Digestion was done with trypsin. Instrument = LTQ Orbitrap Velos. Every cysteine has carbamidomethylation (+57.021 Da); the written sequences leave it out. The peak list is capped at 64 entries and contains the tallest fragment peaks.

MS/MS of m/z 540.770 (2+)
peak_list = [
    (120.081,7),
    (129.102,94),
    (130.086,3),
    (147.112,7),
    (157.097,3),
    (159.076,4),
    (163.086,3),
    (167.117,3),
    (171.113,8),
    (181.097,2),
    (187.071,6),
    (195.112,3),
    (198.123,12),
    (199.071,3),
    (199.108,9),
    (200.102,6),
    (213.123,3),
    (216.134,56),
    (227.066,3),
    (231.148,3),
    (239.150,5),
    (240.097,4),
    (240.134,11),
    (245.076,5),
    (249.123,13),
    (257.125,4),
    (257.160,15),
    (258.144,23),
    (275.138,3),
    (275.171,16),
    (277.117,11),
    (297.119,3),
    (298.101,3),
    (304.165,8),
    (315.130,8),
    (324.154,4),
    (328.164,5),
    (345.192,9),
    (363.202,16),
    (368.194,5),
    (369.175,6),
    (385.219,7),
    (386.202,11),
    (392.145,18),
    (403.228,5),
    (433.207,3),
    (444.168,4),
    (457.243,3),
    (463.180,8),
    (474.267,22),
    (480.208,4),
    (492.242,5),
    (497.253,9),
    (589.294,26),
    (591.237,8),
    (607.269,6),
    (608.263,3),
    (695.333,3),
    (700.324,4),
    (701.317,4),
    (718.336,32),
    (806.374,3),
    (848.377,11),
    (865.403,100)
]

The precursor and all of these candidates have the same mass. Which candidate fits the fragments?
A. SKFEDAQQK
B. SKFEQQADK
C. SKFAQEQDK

SKFEDAQQK, choice A.

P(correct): 0.99
Assigned peaks:
* 865.403 = y7
* 129.102 = y1-H2O
* 216.134 = b2
* 718.336 = y6
* 589.294 = y5
* 258.144 = y2-NH3
* 474.267 = y4
* 392.145 = int FED
* 275.171 = y2
* 363.202 = b3
* 257.160 = y2-H2O
* 249.123 = int FE-CO
* 198.123 = b2-H2O
* 386.202 = y3-NH3
* 277.117 = int FE
* 848.377 = y7-NH3
* 345.192 = b3-H2O
* 497.253 = y8++
* 199.108 = b2-NH3
* 463.180 = int FEDA
* 315.130 = int DAQ
* 120.081 = immonium F
* 147.112 = y1
* 385.219 = y3-H2O
* 200.102 = int AQ
* 187.071 = int DA
* 607.269 = b5
* 245.076 = int ED
* 403.228 = y3
* 328.164 = int AQQ
* 492.242 = b4
* 159.076 = int DA-CO
* 257.125 = int QQ
* 700.324 = y6-H2O
* 806.374 = b7
* 130.086 = y1-NH3
* 227.066 = int ED-H2O
* 433.207 = y7++
* 457.243 = y4-NH3